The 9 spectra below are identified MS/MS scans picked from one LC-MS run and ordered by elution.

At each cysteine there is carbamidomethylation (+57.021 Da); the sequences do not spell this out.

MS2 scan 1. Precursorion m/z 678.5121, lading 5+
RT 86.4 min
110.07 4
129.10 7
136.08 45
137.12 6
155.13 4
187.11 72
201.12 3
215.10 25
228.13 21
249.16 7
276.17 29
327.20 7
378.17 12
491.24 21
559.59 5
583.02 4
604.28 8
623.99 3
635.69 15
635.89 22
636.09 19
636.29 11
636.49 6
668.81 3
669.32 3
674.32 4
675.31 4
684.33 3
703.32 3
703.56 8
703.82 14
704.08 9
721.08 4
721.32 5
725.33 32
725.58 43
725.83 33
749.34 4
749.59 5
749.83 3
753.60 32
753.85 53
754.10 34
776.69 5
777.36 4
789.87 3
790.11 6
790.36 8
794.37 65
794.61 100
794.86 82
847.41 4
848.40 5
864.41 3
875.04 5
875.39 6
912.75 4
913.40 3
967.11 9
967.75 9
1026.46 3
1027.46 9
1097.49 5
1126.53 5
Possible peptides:
1. DVYLSPRDDGYSTKDSYSSRDYPSSRDTR (0.90)
Measured neutral mass: 3387.524 Da
Matched peaks:
136.08 Imm-Y
187.11 a2
215.10 b2
276.17 y2
378.17 b3
559.59 y14^3
635.69 y27^5
635.89 y27^5 M+1
636.09 y27^5 M+2
636.29 y27^5 M+3
703.32 y18^3
776.69 y20^3

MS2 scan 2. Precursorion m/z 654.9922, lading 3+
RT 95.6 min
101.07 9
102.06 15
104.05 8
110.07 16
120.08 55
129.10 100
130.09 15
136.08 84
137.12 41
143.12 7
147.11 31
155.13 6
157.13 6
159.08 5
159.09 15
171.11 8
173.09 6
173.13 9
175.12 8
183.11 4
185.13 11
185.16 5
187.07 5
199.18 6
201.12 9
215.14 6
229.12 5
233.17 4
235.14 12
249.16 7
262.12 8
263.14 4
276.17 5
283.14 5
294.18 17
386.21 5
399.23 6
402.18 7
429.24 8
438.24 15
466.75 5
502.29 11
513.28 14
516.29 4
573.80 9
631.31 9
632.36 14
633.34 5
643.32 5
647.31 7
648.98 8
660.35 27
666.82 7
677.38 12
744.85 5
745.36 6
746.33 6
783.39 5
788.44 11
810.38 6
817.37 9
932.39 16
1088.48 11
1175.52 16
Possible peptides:
1. RIENFKSGVDADSSYFK (0.99)
Protein's organism: Homo sapiens
Measured neutral mass: 1961.955 Da
Matched peaks:
102.06 Imm-E
120.08 Imm-F
129.10 y1-H2O
130.09 y1-NH3
136.08 Imm-Y
147.11 y1
159.08 internal DA-CO
187.07 internal DA
262.12 internal NF
276.17 y2-H2O
294.18 y2
386.21 b6-NH3^2
399.23 b3
429.24 b7-H2O^2
438.24 b7^2
466.75 b8^2
513.28 b4
516.29 b9^2
573.80 b10^2
631.31 y5
632.36 a5
643.32 b5-NH3
648.98 parent-H2O^3
660.35 b5
666.82 b12^2
744.85 b14-H2O^2
745.36 b14-NH3^2
746.33 y6
788.44 b6
817.37 y7
932.39 y8
1088.48 y10
1175.52 y11

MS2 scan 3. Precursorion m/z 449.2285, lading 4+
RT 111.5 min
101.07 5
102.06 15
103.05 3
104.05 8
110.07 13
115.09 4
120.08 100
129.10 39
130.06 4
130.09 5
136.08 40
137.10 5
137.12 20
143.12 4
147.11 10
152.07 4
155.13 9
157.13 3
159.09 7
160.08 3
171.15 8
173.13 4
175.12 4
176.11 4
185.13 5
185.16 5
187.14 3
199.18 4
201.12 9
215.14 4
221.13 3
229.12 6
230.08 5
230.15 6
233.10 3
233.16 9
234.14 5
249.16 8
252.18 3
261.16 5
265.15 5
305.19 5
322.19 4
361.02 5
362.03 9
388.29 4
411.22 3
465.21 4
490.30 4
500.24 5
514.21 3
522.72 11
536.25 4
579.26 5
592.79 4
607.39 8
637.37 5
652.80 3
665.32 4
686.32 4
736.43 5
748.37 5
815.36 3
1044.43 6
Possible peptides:
1. FTKIFIN[Deamidated]NEWHESK (0.85)
2. FTKIFINN[Deamidated]EWHESK (0.10)
The doubt is over which residue is modified.
Protein's organism: Homo sapiens
Measured neutral mass: 1792.885 Da
Matched peaks for the first candidate:
102.06 Imm-E
110.07 Imm-H
120.08 Imm-F
129.10 y1-H2O
130.09 y1-NH3
147.11 y1
159.09 Imm-W
221.13 a2
234.14 y2
465.21 y7^2
490.30 b4
500.24 y4
514.21 y8-NH3^2
522.72 y8^2
579.26 y9^2
637.37 b5
652.80 y10^2
686.32 y5
815.36 y6
1044.43 y8

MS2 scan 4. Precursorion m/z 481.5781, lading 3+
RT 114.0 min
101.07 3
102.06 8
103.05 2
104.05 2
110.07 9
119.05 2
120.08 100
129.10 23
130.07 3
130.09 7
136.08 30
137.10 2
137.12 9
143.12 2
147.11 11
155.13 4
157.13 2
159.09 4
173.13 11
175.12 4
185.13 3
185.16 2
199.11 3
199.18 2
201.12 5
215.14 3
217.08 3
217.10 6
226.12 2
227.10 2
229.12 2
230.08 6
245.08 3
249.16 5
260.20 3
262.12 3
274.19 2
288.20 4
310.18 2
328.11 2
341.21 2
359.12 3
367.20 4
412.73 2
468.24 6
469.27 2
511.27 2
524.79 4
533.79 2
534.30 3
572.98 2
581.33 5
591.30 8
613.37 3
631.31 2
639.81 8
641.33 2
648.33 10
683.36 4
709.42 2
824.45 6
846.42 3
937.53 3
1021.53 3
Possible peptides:
1. FNDEIDKLTGYK (0.99)
Protein's organism: Homo sapiens
Measured neutral mass: 1441.712 Da
Matched peaks:
102.06 Imm-E
120.08 Imm-F
129.10 y1-H2O
130.09 y1-NH3
136.08 Imm-Y
147.11 y1
201.12 internal ID-CO
215.14 internal LT
229.12 internal ID
230.08 internal ND
245.08 internal DE
262.12 b2
310.18 y2
359.12 internal NDE
367.20 y3
412.73 y7^2
468.24 y4
469.27 y8^2
524.79 y9-H2O^2
533.79 y9^2
534.30 y9^2 M+1
581.33 y5
591.30 y10^2
648.33 y11^2
709.42 y6
824.45 y7
937.53 y8

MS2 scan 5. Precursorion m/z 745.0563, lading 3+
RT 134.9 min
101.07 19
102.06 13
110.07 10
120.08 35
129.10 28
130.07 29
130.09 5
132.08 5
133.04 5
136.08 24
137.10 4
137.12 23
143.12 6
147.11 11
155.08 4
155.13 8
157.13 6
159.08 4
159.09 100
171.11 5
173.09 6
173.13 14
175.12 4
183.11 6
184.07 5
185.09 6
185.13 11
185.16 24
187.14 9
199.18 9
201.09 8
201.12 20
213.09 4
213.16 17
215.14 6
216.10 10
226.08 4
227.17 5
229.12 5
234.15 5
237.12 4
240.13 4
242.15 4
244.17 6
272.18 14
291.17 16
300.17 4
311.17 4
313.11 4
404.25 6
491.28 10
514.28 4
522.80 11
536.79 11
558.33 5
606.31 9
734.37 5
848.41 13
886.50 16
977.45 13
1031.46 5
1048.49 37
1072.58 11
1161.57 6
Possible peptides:
1. ISQKTLSQWIAENQDSLGSK (0.99)
Protein's organism: Homo sapiens
Measured neutral mass: 2232.147 Da
Matched peaks:
101.07 Imm-Q
102.06 Imm-E
129.10 y1-H2O
130.09 y1-NH3
143.12 internal LG-CO
147.11 y1
157.13 internal IA-CO
159.09 Imm-W
171.11 internal LG
173.09 internal AE-CO
173.13 a2
183.11 b2-H2O
185.13 internal IA
187.14 internal TL-CO
201.09 internal AE
201.12 b2
215.14 internal TL
216.10 internal SQ
234.15 y2
272.18 internal WI-CO
291.17 y3
300.17 internal WI
311.17 b3-H2O
404.25 y4
491.28 y5
536.79 b9^2
558.33 b5
606.31 y6
734.37 y7
848.41 y8
886.50 b8
977.45 y9
1031.46 y10-NH3
1048.49 y10
1072.58 b9
1161.57 y11

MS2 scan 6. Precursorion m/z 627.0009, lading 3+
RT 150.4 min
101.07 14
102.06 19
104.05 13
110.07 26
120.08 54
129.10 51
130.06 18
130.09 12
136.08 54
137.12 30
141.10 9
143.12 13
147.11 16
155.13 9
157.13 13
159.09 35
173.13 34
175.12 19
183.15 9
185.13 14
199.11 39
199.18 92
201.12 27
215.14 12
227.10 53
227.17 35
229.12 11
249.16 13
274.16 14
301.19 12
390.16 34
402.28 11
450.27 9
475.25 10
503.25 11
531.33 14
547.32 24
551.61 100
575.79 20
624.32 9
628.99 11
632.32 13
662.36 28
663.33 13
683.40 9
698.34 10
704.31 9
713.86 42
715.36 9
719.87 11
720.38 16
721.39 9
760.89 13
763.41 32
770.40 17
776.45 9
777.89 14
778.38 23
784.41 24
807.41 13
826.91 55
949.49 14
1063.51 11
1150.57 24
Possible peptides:
1. ILPEYLSNWTMEKVR (0.99)
Protein's organism: Homo sapiens
Measured neutral mass: 1877.981 Da
Matched peaks:
102.06 Imm-E
104.05 Imm-M
136.08 Imm-Y
159.09 Imm-W
175.12 y1
199.18 a2
227.17 b2
390.16 internal PEY
402.28 y3
475.25 y7^2
503.25 internal LPEY
531.33 y4
551.61 y13^3
575.79 y9^2
632.32 y10^2
662.36 y5
713.86 y11^2
763.41 y6
778.38 y12^2
826.91 y13^2
949.49 y7
1150.57 y9

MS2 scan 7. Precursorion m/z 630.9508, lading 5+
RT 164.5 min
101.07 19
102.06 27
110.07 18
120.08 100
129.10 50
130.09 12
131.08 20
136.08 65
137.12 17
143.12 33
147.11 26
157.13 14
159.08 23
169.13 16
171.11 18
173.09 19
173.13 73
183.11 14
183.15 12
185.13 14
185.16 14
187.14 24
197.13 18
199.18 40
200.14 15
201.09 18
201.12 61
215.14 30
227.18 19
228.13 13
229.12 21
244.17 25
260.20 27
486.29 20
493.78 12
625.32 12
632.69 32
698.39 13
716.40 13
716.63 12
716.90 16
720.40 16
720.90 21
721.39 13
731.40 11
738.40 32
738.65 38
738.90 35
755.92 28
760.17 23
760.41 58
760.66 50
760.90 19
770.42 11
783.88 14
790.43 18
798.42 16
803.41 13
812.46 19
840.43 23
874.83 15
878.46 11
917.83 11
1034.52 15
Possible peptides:
1. LSAEEAVQKPTKIDTSTLNLFQHLPELK (0.90)
Protein's organism: Homo sapiens
Measured neutral mass: 3149.718 Da
Matched peaks:
101.07 Imm-Q
102.06 Imm-E
110.07 Imm-H
120.08 Imm-F
129.10 y1-H2O
130.09 y1-NH3
147.11 y1
173.13 a2
183.11 b2-H2O
201.12 b2
244.17 a3
260.20 y2
486.29 y4
698.39 b13^2
755.92 b14^2
770.42 y13^2
812.46 y14-NH3^2
878.46 y15^2

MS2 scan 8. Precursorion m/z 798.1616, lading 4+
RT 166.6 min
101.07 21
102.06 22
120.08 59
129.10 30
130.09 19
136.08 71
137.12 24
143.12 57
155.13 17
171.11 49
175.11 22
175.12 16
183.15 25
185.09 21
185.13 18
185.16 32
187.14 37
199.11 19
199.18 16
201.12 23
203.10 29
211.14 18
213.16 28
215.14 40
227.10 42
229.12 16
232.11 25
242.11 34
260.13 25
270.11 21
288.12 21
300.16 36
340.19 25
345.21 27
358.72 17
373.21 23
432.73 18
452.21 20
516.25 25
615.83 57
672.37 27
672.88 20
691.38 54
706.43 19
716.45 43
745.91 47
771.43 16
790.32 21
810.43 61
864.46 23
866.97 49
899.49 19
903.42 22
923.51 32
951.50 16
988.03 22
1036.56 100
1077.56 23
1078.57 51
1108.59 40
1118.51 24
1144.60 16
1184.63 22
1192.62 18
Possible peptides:
1. CVSKDAELAGSPELLEFLGTRSPGAAGLTSR (0.90)
Protein's organism: Homo sapiens
Measured neutral mass: 3188.617 Da
Matched peaks:
102.06 Imm-E
120.08 Imm-F
175.12 y1
229.12 b4-H2O^2
232.11 a2
242.11 internal GSP
340.19 internal PEL
452.21 b8^2
516.25 b10^2
615.83 y13^2
672.37 y14^2
691.38 y20^3
745.91 y15^2
810.43 y16^2
866.97 y17^2
903.42 b8
923.51 y18^2
988.03 y19^2
1036.56 y20^2
1108.59 y22^2
1118.51 b11

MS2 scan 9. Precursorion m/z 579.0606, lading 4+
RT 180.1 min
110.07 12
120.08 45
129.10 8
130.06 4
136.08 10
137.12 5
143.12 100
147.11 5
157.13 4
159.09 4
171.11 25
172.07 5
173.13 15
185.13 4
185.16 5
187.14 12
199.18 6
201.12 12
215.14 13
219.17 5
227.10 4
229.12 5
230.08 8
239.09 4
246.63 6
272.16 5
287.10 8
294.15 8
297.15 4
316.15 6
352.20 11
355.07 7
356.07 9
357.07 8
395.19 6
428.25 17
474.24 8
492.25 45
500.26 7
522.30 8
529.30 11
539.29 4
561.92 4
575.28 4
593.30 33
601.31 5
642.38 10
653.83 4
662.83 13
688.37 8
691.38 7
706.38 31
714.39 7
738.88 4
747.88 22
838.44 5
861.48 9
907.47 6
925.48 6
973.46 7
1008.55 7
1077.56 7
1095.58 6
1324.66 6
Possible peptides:
1. GITLHPELFSIDNGLLTPTM[Oxidation]K (0.99)
Protein's organism: Homo sapiens
Measured neutral mass: 2312.213 Da
Matched peaks:
110.07 Imm-H
120.08 Imm-F
129.10 y1-H2O
143.12 a2
147.11 y1
171.11 b2
172.07 internal NG
173.13 internal SI-CO
187.14 internal IT-CO
201.12 internal SI
215.14 internal IT
227.10 internal PE
229.12 internal ID
230.08 internal DN
246.63 y4^2
272.16 b3
287.10 internal DNG
294.15 y2
297.15 y5^2
316.15 internal SID
352.20 internal TLH
395.19 y3
428.25 y4-CH4SO
474.24 y4-H2O
492.25 y4
522.30 b5
529.30 y5-CH4SO
539.29 b10-H2O^2
575.28 y5-H2O
593.30 y5
601.31 y11-NH3^2
642.38 y6-CH4SO
688.37 y6-H2O
706.38 y6
738.88 b14-H2O^2
747.88 b14^2
861.48 b8
1008.55 b9
1077.56 b10-H2O
1095.58 b10

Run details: The biological source of the sample is Homo sapiens. Recorded for this sample: material: prostate tissue (FFPE radical prostatectomy); extract: whole cell protein extract, SAX fractionated; method: Super-SILAC spike-in reference, Q Exactive. The enzyme used for digestion was trypsin. Note that fragmentation was by HCD.